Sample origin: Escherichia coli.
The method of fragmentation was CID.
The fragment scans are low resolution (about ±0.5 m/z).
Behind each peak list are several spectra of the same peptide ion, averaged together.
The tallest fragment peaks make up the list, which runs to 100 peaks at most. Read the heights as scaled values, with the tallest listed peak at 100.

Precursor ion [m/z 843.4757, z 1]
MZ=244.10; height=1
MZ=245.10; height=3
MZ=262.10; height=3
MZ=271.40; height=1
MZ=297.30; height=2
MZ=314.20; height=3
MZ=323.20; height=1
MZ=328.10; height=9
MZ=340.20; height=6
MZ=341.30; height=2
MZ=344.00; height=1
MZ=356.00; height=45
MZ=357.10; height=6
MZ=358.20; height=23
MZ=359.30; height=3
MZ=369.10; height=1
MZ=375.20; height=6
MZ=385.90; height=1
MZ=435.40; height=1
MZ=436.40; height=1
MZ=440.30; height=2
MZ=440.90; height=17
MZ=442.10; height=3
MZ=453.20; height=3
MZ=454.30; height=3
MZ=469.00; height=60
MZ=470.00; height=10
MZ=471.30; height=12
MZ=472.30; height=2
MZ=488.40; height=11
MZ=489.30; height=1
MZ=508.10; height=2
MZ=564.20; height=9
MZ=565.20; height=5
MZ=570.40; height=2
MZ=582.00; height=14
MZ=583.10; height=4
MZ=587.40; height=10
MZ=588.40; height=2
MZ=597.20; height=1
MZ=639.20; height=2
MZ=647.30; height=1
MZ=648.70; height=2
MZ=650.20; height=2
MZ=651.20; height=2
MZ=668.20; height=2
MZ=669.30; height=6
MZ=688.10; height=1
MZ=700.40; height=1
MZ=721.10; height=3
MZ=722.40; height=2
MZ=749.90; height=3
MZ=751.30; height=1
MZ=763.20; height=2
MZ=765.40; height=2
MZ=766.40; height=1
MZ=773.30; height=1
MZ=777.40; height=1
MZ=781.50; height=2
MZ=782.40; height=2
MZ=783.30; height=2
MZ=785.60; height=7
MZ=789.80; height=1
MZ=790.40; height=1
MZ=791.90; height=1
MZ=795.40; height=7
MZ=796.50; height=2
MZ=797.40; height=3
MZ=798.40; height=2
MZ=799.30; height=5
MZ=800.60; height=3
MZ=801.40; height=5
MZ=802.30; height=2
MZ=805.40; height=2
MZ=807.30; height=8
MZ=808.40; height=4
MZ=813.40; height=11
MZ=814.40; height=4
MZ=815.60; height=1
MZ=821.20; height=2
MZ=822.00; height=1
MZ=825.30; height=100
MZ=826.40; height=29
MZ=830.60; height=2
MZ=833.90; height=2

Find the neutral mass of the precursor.
Taking the proton mass 1.00728 off the m/z and then multiplying by 1 gives 842.468 Da.

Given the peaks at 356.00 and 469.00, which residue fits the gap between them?
The step is 113.00; leucine or isoleucine (L/I) has residue mass 113.08 and matches it.

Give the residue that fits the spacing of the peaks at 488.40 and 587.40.
The two peaks differ by 99.00; this matches valine (V), residue mass 99.07.

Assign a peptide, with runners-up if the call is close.
C(pyrocam)LVILSR
How sure: confident, 99%

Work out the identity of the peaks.
488.40 (y4) | 587.40 (y5 +V) | 356.00 (b3 +C(pyrocam)LV) | 469.00 (b4 +I) | 358.20 (y3-NH3) | 471.30 (y4-NH3) | 564.20 (b5-H2O) | 328.10 (a3) | 825.30 (prec-H2O) | 357.10 (b3 isotope) | 359.30 (y3-NH3 isotope) | 470.00 (b4 isotope) | 472.30 (y4-NH3 isotope) | 489.30 (y4 isotope) | 588.40 (y5 isotope)

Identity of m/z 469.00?
The ion at m/z 469.00 is b4, corresponding to the first 4 residues (CLVI), charge 1+.

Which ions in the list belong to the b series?
b3 and b4.